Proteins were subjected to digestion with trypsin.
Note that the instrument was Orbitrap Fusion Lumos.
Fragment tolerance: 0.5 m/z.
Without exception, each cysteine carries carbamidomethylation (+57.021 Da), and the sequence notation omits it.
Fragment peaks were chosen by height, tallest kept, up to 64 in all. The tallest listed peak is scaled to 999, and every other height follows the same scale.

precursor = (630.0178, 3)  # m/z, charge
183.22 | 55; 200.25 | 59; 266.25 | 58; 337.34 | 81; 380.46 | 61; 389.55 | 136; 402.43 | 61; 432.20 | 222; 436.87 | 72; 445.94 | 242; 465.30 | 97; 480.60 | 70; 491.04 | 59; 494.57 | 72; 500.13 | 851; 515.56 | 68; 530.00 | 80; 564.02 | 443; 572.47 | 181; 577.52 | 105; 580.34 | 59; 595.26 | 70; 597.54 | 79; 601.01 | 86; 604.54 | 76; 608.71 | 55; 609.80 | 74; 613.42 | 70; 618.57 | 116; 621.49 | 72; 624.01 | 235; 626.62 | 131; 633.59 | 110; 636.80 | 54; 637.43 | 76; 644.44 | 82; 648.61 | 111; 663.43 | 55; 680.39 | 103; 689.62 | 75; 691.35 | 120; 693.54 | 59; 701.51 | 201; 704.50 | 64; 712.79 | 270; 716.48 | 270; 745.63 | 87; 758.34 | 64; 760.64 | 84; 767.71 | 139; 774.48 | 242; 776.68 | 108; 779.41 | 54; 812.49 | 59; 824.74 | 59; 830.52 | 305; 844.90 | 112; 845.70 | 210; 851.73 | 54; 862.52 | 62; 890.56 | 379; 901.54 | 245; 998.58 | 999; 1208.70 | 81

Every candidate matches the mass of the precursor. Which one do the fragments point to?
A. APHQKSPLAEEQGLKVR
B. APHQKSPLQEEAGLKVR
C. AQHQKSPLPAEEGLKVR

(C)

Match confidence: 99%
Matched peaks: 183.22: b2-NH3+, 200.25: b2+, 337.34: b3+, 389.55: b7++, 402.43: y3+, 436.87: b8-H2O++, 445.94: b8++, 465.30: b4+, 494.57: b9++, 500.13: y9++, 515.56: y4+, 530.00: b10++, 564.02: y15+++, 572.47: y5+, 648.61: y12++, 663.43: b6-NH3+, 680.39: b6+, 701.51: y6+, 712.79: y13++, 767.71: y14-H2O++, 776.68: y14++, 812.49: y7-H2O+, 830.52: y7+, 844.90: y15++, 890.56: b8+, 901.54: y8+, 998.58: y9+, 1208.70: y11+